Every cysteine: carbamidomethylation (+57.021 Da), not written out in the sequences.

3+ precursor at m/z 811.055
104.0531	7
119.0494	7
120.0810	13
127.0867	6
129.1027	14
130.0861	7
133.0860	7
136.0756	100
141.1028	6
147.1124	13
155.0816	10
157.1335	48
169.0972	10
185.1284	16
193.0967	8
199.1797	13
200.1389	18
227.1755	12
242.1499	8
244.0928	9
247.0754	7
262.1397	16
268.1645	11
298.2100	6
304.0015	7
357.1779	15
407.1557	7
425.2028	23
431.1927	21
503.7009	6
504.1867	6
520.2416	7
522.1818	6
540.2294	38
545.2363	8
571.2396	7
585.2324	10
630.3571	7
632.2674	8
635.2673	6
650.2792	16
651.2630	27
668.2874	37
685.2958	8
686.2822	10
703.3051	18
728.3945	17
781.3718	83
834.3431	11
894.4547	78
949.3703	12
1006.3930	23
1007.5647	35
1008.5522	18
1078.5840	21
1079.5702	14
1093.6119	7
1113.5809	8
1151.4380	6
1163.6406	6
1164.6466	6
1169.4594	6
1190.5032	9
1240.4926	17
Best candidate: AIPAFDNSAMDGYAILLQDYDK (highly likely, 90%)
Modified residues: none
Share of listed intensity explained: 68%
Bonds covered: 10 of 21
Taxon: Helicobacter cinaedi
Order not shown by the fragments: A1-I2, P3-G12, A14-I15
Ions assigned:
immonium Y	136.0756
y6+	781.3718
y7+	894.4547
a2+	157.1335
y4+	540.2294
y5+	668.2874
y5-NH3+	651.2630
y3+	425.2028
y9+	1078.5840
PAFD internal	431.1927
y2+	262.1397
b2+	185.1284
y5-H2O+	650.2792
LQD internal	357.1779
y1-H2O+	129.1027
IL-CO internal	199.1797
y1+	147.1124
immonium F	120.0810
IL internal	227.1755
PA internal	169.0972
b12+	1190.5032
QD internal	244.0928
LQ internal	242.1499
PAFDN internal	545.2363
PAFDNS internal	632.2674
immonium M	104.0531
QDY internal	407.1557
y1-NH3+	130.0861
MD internal	247.0754
LQDY internal	520.2416
QDYD internal	522.1818
PA-CO internal	141.1028
AIL internal	298.2100

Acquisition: The sample was taken from Helicobacter cinaedi CCUG 18818 = ATCC BAA-847. Experimental condition: strain: ATCC BAA-847. The digesting enzyme was trypsin. The data come from Q Exactive HF.